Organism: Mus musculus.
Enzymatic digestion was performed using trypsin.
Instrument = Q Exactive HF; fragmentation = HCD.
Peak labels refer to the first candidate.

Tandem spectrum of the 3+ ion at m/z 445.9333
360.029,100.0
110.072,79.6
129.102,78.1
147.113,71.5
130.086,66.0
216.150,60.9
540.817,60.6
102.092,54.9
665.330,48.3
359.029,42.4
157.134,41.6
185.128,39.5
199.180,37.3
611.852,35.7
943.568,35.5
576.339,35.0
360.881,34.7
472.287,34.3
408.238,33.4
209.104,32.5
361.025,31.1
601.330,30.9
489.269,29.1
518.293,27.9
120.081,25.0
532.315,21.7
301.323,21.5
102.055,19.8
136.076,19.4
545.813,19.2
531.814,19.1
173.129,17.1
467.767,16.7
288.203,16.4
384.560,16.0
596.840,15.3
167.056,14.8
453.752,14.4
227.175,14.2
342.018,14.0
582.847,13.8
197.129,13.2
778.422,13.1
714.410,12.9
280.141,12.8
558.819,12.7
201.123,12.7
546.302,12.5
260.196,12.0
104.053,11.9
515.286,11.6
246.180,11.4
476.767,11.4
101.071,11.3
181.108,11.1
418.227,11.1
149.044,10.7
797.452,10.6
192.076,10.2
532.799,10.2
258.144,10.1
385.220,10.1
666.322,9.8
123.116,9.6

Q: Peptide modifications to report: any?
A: No, none.

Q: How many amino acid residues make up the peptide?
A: It contains 13 residues.

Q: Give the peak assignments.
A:
110.072,immonium H
129.102,y1-H2O
147.113,y1
130.086,y1-NH3
540.817,y10²⁺
157.134,a2
185.128,b2
611.852,y12²⁺
943.568,y9
576.339,y11²⁺
360.881,y10³⁺
472.287,y9²⁺
408.238,y12³⁺
489.269,b10²⁺
532.315,y10-H2O²⁺ isotope
545.813,b11²⁺
531.814,y10-H2O²⁺
384.560,y11³⁺
280.141,internal AAH
246.180,y2

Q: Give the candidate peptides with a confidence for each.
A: IAAHGNSLRGIVK
Estimated probability: 0.99